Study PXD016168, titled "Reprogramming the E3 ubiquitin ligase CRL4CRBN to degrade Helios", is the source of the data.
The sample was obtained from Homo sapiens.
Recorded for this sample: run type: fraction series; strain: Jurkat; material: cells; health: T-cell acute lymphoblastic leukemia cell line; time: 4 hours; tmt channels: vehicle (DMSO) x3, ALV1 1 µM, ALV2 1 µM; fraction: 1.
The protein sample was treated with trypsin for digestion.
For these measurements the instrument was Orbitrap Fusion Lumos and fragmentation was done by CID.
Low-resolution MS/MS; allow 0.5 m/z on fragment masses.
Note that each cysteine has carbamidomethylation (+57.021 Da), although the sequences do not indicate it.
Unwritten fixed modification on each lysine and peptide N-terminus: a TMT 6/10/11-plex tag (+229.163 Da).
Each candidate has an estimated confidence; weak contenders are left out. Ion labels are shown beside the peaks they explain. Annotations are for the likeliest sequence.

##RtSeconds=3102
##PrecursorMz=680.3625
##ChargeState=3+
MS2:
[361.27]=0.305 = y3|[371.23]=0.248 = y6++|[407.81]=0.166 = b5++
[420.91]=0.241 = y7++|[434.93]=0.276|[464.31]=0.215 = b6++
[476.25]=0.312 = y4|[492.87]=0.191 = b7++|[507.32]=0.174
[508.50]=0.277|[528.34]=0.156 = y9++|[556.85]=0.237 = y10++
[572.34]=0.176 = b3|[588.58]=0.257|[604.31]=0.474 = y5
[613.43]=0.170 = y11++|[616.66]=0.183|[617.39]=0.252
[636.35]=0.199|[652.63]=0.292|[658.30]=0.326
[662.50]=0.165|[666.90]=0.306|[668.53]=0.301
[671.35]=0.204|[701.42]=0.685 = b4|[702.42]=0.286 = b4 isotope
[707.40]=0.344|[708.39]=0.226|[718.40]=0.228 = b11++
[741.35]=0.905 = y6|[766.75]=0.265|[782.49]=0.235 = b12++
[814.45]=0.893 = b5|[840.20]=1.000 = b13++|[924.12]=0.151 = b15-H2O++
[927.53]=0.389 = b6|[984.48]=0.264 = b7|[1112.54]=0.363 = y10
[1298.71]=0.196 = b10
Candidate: ENVELLGSQVHQDSVR, probability 0.99
Modified residues: only the fixed ones | Molecular formula: C83[13C]4H144N25[15N]O30 | Precursor error: +0.5 ppm | Share of listed intensity explained: 68% | Bonds covered: 10 of 15 | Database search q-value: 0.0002 | Residues whose order the peaks leave open: E1-V3, S8-Q9, S14-R16